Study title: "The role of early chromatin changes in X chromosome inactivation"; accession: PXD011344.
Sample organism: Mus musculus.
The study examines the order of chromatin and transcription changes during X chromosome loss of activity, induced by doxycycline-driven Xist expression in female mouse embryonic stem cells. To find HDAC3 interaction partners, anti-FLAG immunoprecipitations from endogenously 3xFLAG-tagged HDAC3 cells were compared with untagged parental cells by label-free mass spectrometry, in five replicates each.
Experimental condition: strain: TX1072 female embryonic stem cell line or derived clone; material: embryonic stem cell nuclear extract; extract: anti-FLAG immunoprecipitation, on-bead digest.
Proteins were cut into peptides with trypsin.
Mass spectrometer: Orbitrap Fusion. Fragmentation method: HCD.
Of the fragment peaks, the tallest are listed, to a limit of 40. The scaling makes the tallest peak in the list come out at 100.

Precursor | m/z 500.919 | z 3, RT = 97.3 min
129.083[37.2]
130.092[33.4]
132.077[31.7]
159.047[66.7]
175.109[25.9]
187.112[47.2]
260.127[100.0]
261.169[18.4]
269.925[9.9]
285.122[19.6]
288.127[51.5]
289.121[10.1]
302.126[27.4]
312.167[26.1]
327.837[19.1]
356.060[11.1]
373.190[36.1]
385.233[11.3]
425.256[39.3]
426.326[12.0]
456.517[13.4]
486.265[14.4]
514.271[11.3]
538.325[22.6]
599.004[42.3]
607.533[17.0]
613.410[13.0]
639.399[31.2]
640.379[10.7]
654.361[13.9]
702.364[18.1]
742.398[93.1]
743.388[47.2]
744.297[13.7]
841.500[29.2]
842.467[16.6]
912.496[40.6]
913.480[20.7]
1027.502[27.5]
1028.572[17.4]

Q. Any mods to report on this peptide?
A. None to report.

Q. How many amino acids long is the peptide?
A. Residue count: 12.

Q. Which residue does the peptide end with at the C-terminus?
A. Arginine, i.e. R.

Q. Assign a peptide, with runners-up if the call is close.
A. TWWDAVCTLIHR
Reliability: confident, 99%

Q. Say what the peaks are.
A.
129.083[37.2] unassigned
130.092[33.4] unassigned
132.077[31.7] unassigned
159.047[66.7] unassigned
175.109[25.9] unassigned
187.112[47.2] unassigned
260.127[100.0] a2
261.169[18.4] y4-NH3++
269.925[9.9] unassigned
285.122[19.6] unassigned
288.127[51.5] b2
289.121[10.1] unassigned
302.126[27.4] unassigned
312.167[26.1] y2
327.837[19.1] unassigned
356.060[11.1] unassigned
373.190[36.1] unassigned
385.233[11.3] unassigned
425.256[39.3] y3
426.326[12.0] unassigned
456.517[13.4] unassigned
486.265[14.4] unassigned
514.271[11.3] y9++
538.325[22.6] y4
599.004[42.3] unassigned
607.533[17.0] unassigned
613.410[13.0] unassigned
639.399[31.2] y5
640.379[10.7] unassigned
654.361[13.9] unassigned
702.364[18.1] unassigned
742.398[93.1] y6
743.388[47.2] unassigned
744.297[13.7] unassigned
841.500[29.2] y7
842.467[16.6] unassigned
912.496[40.6] y8
913.480[20.7] unassigned
1027.502[27.5] y9
1028.572[17.4] unassigned

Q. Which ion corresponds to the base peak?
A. The ion observed at m/z 260.127 is a2. It represents the first 2 residues (TW), charge 1+, minus CO.